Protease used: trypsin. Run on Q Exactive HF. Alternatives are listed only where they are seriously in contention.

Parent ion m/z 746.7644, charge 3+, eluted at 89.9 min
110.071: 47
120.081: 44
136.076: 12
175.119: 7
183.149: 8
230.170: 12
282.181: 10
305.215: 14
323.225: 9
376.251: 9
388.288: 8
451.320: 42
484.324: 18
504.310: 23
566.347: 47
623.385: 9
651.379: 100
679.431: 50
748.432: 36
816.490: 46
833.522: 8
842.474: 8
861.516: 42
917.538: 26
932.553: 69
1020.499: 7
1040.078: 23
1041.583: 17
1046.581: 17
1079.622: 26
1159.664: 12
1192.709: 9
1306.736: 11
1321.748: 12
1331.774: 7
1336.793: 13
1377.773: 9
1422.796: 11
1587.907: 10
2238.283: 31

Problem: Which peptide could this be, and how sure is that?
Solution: (+304.21)-AGAFPIAFLETHLDK(+304.21) [confident]

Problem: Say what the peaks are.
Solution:
| m/z | ion |
|---|---|
| 110.071 | immonium H |
| 120.081 | immonium F |
| 282.181 | int. PIA |
| 305.215 | cleaved tag |
| 376.251 | b1 |
| 451.320 | y1 |
| 504.310 | b3 |
| 566.347 | y2 |
| 623.385 | a4 |
| 651.379 | b4 |
| 679.431 | y3 |
| 748.432 | b5 |
| 816.490 | y4 |
| 833.522 | a6 |
| 861.516 | b6 |
| 917.538 | y5 |
| 932.553 | b7 |
| 1046.581 | y6 |
| 1079.622 | b8 |
| 1159.664 | y7 |
| 1192.709 | b9 |
| 1306.736 | y8 |
| 1321.748 | b10 |
| 1377.773 | y9 |
| 1422.796 | b11 |
| 1587.907 | y11 |
| 2238.283 | parent |

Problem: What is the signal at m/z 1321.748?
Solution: For m/z 1321.748, the assignment is b10: the first 10 residues (AGAFPIAFLE), charge 1+.